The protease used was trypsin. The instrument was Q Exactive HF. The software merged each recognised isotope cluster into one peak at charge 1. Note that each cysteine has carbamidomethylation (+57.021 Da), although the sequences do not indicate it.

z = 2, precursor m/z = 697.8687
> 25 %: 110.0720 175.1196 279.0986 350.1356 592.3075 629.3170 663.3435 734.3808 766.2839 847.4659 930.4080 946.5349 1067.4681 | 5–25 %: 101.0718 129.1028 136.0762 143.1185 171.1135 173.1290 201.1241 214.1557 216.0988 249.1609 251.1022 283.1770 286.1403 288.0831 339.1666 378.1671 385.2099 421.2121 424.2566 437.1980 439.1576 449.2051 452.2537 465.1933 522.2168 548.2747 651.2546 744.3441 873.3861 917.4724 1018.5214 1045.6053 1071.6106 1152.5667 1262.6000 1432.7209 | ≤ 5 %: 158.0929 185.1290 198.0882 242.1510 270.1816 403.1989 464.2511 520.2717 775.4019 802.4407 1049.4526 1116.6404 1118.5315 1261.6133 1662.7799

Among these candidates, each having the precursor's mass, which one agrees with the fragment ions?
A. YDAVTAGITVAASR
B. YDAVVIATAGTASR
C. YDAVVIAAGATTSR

The answer is YDAVVIAAGATTSR, option C.

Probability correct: 0.99
Peak assignments: {"847.4659": "y9", "946.5349": "y10", "734.3808": "y8", "350.1356": "b3", "279.0986": "b2", "175.1196": "y1", "663.3435": "y7", "592.3075": "y6", "449.2051": "b4", "136.0762": "imm(Y)", "421.2121": "a4", "286.1403": "int DAV", "1045.6053": "y11", "385.2099": "int DAVV", "548.2747": "b5", "171.1135": "int AV", "143.1185": "int AV-CO", "251.1022": "a2", "464.2511": "y4", "158.0929": "y1-NH3", "270.1816": "int AVV", "1116.6404": "y12", "185.1290": "int IA"}